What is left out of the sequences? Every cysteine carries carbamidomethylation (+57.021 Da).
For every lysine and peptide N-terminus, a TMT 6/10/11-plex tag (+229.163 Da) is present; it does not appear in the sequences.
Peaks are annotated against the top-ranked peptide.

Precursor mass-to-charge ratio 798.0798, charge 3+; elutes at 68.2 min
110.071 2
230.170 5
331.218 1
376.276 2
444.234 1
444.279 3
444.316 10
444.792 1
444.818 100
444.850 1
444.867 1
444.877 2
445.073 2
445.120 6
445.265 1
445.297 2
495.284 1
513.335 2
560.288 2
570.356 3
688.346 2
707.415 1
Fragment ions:
m/z 376.276: y(1) +K
m/z 513.335: y(2) +H
m/z 570.356: y(3) +G
m/z 707.415: y(4) +H
m/z 445.265: b(2) +SQ
m/z 560.288: b(3) +N[Deamidated]
m/z 688.346: b(4) +Q
m/z 110.071: imm. H
m/z 230.170: tag ion
Peptide: SQN[Deamidated]QVTIPSQDQEHGHK - 85%
Theoretical neutral mass: 2391.2184 Da | Share of listed intensity explained: 13% | Organism: Homo sapiens | Precursor neutral mass: 2391.218 Da

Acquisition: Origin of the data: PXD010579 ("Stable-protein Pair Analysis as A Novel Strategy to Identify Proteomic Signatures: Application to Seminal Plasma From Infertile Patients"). The sample was prepared from Homo sapiens. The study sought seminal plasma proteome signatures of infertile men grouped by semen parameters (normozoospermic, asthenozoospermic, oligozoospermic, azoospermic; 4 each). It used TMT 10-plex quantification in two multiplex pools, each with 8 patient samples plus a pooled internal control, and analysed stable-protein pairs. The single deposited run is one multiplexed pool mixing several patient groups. Experimental condition: material: seminal plasma. Digestion of the proteins employed trypsin. MS instrument: LTQ Orbitrap Velos | fragmentation: HCD.